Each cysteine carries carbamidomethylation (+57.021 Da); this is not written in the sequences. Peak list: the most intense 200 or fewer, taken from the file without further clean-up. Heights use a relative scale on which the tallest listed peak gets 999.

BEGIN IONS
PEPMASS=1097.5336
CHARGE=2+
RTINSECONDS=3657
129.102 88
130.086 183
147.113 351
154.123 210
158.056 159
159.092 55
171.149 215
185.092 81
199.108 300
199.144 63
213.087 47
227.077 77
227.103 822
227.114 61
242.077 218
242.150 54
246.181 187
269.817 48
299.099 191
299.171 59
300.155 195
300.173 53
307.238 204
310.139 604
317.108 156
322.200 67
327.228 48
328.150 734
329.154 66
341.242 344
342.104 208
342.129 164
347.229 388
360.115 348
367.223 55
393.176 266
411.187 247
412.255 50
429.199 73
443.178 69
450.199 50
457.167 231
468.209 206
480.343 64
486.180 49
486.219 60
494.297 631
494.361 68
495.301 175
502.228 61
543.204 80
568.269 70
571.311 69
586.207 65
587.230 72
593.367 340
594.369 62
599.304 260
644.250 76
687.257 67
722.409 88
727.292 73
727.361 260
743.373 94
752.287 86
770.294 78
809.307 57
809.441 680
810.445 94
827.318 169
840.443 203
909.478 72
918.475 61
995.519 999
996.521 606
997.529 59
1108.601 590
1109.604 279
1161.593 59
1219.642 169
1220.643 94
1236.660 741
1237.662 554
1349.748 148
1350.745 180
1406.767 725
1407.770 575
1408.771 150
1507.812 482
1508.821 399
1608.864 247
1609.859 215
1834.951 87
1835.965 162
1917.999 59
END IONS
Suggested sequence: (+43.01)-GGSDPETTGIQIWSEVFTVK (prob. 0.75)
Labelled peaks: 129.102 is y1-H2O | 130.086 is y1-NH3 | 147.113 is y1 | 158.056 is b2 | 159.092 is imm W | 185.092 is internal-DP-CO | 199.108 is internal-PE-CO | 213.087 is internal-DP | 227.077 is b3-H2O | 227.103 is internal-PE | 242.150 is internal-IQ | 246.181 is y2 | 299.171 is internal-GIQ | 300.173 is internal-IW | 310.139 is internal-PET-H2O | 328.150 is internal-PET | 329.154 is internal-PET+i | 342.104 is b4-H2O | 342.129 is internal-DPE | 347.229 is y3 | 360.115 is b4 | 412.255 is internal-GIQI | 429.199 is internal-PETT | 443.178 is internal-DPET | 457.167 is b5 | 486.219 is internal-PETTG | 494.297 is y4 | 495.301 is y4+i | 502.228 is internal-WSEV | 586.207 is b6 | 593.367 is y5 | 594.369 is y5+i | 599.304 is internal-PETTGI | 687.257 is b7 | 722.409 is y6 | 770.294 is b8-H2O | 809.441 is y7 | 810.445 is y7+i | 827.318 is b9-H2O | 909.478 is y16-NH3^2 | 995.519 is y8 | 996.521 is y8+i | 997.529 is y8+2i | 1108.601 is y9 | 1109.604 is y9+i | 1219.642 is y10-NH3 | 1220.643 is y10-NH3+i | 1236.660 is y10 | 1237.662 is y10+i | 1349.748 is y11 | 1350.745 is y11+i | 1406.767 is y12 | 1407.770 is y12+i | 1408.771 is y12+2i | 1507.812 is y13 | 1508.821 is y13+i | 1608.864 is y14 | 1609.859 is y14+i | 1834.951 is y16 | 1835.965 is y16+i

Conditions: The biological material was derived from Mus musculus. Sample details: strain: NIH3T3; material: cell lysate; extract: biotinylated 20(S)-hydroxycholesterol probe pulldown. The protease used was trypsin. Fragmentation technique: HCD.